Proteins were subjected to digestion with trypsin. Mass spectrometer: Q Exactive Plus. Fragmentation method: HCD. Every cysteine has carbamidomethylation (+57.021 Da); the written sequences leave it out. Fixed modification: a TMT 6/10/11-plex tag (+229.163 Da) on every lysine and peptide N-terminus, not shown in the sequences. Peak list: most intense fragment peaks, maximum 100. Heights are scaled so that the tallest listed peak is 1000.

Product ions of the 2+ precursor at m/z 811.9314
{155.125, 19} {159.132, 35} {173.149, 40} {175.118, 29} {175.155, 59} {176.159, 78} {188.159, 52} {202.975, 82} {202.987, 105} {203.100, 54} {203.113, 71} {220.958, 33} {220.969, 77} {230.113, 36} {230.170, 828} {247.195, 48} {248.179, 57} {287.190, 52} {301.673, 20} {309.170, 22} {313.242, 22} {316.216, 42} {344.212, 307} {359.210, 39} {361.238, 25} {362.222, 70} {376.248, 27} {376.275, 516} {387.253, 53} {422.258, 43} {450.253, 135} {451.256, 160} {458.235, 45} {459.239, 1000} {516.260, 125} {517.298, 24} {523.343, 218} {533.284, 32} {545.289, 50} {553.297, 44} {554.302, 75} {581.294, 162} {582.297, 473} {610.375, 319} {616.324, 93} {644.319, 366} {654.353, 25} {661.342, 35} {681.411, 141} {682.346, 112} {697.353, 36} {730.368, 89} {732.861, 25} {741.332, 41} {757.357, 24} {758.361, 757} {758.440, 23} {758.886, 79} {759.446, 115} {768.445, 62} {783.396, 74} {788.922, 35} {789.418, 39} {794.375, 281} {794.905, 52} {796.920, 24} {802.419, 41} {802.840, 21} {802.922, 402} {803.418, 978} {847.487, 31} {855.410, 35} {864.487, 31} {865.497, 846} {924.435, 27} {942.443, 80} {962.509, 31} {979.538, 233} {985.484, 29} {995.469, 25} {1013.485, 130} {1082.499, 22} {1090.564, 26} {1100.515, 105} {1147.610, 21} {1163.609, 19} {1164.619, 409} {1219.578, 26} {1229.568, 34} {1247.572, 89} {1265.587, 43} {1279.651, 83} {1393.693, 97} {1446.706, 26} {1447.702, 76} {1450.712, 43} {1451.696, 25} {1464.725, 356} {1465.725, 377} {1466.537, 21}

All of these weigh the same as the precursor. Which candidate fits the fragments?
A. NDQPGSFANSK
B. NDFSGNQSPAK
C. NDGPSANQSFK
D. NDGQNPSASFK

D, that is, NDGQNPSASFK. Count the b and y ions that match: 6 for A, 7 for B, 12 for C and 20 for D.

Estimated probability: 99%
Fragment ions: 230.170: tag ion; 316.216: a1; 344.212: b1; 376.275: y1; 459.239: b2; 516.260: b3; 523.343: y2; 554.302: y8^2+; 610.375: y3; 616.324: a4; 644.319: b4; 681.411: y4; 730.368: a5; 741.332: b5-17; 758.361: b5; 768.445: y5; 802.922: p-18^2+; 803.418: p-17^2+; 847.487: y6-18; 855.410: b6; 865.497: y6; 924.435: b7-18; 942.443: b7; 962.509: y7-17; 979.538: y7; 985.484: a8; 995.469: b8-18; 1013.485: b8; 1082.499: b9-18; 1090.564: y8-17; 1100.515: b9; 1164.619: y9; 1229.568: b10-18; 1247.572: b10; 1279.651: y10